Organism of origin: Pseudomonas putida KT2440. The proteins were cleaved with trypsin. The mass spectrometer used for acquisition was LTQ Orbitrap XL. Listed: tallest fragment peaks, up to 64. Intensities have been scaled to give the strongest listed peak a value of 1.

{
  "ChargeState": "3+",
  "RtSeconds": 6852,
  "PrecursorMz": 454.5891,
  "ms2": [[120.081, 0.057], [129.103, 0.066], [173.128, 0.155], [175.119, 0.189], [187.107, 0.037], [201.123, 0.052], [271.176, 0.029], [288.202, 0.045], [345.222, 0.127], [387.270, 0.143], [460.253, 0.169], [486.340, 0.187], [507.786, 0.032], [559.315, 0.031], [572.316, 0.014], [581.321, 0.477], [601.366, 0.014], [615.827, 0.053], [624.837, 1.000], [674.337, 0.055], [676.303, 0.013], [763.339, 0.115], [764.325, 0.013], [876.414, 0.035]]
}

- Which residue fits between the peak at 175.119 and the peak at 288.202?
  The separation is 113.083, consistent with leucine or isoleucine (L/I) at residue mass 113.084.

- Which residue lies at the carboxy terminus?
  It is arginine (R).

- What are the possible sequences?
  LSFRQEDVVIR (99%)

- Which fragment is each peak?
  - imm F, 120.081
- a_2, 173.128
- y_1, 175.119
- b_2, 201.123
- y_2-NH3, 271.176
- y_2, 288.202
- y_3, 387.270
- y_4, 486.340
- y_8++, 507.786
- y_9-H2O++, 572.316
- y_9++, 581.321
- y_5, 601.366
- y_10-H2O++, 615.827
- y_10++, 624.837
- b_7, 876.414

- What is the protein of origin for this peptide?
  Biotin carboxylase (accC, Q88QD6), residues 324 to 334.

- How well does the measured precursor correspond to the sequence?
  The calculated m/z equals 454.5894; accordingly, the error equals -0.6 ppm.